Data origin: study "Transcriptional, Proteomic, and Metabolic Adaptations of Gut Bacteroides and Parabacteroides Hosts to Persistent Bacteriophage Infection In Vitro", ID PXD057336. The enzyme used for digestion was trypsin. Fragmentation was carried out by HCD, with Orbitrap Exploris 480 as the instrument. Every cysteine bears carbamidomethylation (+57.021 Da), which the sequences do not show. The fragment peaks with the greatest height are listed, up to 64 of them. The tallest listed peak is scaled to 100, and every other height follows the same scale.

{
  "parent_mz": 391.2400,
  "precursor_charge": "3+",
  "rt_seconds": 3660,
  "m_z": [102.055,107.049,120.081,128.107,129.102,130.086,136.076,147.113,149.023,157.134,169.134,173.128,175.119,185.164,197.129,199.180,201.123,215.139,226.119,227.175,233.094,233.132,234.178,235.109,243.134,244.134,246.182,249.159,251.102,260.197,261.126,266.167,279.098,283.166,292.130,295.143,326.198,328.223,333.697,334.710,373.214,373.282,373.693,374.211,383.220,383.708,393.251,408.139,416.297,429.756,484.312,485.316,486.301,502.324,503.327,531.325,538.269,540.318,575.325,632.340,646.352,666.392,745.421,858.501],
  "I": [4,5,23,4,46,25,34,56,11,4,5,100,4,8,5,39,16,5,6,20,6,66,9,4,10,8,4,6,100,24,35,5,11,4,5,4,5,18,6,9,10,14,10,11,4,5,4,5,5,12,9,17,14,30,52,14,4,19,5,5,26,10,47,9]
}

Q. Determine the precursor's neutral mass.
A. 1170.698 Da, found by subtracting 1.00728 from the m/z and multiplying the difference by 3.

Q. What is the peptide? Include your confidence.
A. SILLVDDRIK, confident, 99%

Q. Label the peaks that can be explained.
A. [(129.102, "y1-H2O+"), (130.086, "y1-NH3+"), (147.113, "y1+"), (173.128, "a2+"), (201.123, "b2+"), (260.197, "y2+"), (266.167, "y4++"), (373.214, "y6++"), (416.297, "y3+"), (429.756, "y7++"), (486.301, "y8++"), (531.325, "y4+"), (646.352, "y5+"), (745.421, "y6+"), (858.501, "y7+")]

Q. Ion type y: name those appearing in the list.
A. y1, y2, y3, y4, y5, y6, y7 and y8.

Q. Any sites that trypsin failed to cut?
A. Number missed: 1, directly after R8.

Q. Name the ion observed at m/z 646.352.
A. The annotation at m/z 646.352 is y5+, which stands for the last 5 residues (DDRIK), charge 1+.

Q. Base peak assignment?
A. The identity of the m/z 173.128 peak is a2+: the first 2 residues (SI), charge 1+, minus CO.